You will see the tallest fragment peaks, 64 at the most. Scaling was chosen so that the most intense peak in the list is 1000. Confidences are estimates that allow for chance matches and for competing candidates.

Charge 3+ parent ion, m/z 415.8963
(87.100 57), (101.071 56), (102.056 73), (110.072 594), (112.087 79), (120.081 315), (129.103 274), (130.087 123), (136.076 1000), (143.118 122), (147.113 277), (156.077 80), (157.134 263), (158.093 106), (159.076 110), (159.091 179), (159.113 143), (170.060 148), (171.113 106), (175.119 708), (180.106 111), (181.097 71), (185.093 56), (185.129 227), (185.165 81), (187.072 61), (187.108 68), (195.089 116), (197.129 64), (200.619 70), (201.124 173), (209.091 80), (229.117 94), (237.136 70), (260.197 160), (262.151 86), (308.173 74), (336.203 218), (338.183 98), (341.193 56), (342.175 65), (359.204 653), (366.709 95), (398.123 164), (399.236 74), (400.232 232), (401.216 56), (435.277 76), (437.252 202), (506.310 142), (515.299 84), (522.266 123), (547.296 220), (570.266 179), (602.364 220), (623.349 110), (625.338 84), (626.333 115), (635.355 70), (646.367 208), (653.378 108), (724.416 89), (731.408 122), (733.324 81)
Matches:
1) VVHVAFAYPSR	99%
Mods: none
Monoisotopic mass: 1244.6666 Da
Share of listed intensity explained: 48%
Bond coverage: 8 of 10
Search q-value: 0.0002
Protein's organism: Streptomyces rimosus
Measured neutral mass: 1244.667 Da
Residues whose order the peaks leave open: V1-H3
Explained peaks: {"175.119": "y1", "262.151": "y2", "359.204": "y3", "180.106": "y3 2+", "522.266": "y4", "336.203": "b3", "435.277": "b4", "506.310": "b5", "653.378": "b6", "724.416": "b7", "158.093": "y1-NH3", "341.193": "y3-H2O", "342.175": "y3-NH3", "143.118": "int(VA-CO)", "171.113": "int(VA)", "185.093": "int(PS)", "237.136": "int(VH)", "308.173": "int(HVA)", "110.072": "imm H", "112.087": "imm R-NH3", "120.081": "imm F", "136.076": "imm Y"}

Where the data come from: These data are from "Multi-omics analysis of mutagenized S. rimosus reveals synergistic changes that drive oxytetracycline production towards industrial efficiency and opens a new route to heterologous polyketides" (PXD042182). Derived from Streptomyces rimosus subsp. rimosus. Experimental condition: material: cells. Protease: trypsin. Measurements were performed with Q Exactive HF as the instrument. Note that fragments of known charge are reported as if singly charged.